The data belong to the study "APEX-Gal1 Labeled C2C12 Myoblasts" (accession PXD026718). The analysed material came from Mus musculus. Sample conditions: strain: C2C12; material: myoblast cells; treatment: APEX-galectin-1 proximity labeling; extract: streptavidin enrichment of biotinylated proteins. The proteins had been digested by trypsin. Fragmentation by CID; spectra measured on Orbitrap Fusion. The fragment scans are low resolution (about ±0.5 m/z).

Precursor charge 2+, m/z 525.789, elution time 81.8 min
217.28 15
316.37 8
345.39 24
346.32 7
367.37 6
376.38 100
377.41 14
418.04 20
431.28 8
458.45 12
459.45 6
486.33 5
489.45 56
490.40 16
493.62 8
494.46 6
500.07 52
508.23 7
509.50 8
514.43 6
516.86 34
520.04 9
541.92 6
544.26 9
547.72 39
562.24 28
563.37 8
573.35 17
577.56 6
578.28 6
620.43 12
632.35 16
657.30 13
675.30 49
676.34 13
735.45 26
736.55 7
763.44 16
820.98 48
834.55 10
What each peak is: 376.38 y(1) +K(+229.16), 489.45 y(2) +L, 620.43 y(3) +M, 735.45 y(4) +D, 834.55 y(5) +V, 418.04 y(5)²⁺, 217.28 b(2) +SE, 431.28 b(4) +VD, 562.24 b(5) +M, 675.30 b(6) +L, 544.26 b(5)-H2O, 657.30 b(6)-H2O, 516.86 precursor-H2O²⁺, 377.41 y(1) M+1, 490.40 y(2) M+1, 563.37 b(5) M+1, 676.34 b(6) M+1, 736.55 y(4) M+1
First choice: SEVDMLK(+229.16) (confidence 0.98)
Molecular formula: C42[13C]4H80N9[15N]O15S | Intensity explained: 58% | Bonds covered: 5 of 6 | Protein's organism: Mus musculus | Neutral mass: 1049.563 Da | Order taken from the database: S1-E2